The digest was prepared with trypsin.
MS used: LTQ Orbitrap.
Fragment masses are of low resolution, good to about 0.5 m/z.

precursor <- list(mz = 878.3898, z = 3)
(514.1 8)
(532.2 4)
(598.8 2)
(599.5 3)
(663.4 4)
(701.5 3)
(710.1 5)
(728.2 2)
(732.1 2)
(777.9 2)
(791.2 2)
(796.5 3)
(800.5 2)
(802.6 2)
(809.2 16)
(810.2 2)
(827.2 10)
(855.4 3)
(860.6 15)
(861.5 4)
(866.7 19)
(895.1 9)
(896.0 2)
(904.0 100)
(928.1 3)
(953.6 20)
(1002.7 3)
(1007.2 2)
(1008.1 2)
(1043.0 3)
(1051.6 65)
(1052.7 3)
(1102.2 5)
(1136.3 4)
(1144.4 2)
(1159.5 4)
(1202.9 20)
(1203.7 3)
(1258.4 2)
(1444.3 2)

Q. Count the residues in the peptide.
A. The peptide has 24 residues.

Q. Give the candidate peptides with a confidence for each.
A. EVSDTPVVPSKDNEEQTDNADESK 0.99

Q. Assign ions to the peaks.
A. 1136.3 y10 | 855.4 y15++ | 904.0 y16++ | 953.6 y17++ | 1051.6 y19++ | 701.5 y19+++ | 1102.2 y20++ | 1159.5 y21++ | 1202.9 y22++ | 728.2 b7 | 827.2 b8 | 895.1 y16-H2O++ | 514.1 b5-H2O | 710.1 b7-H2O | 809.2 b8-H2O | 810.2 b8-H2O iso1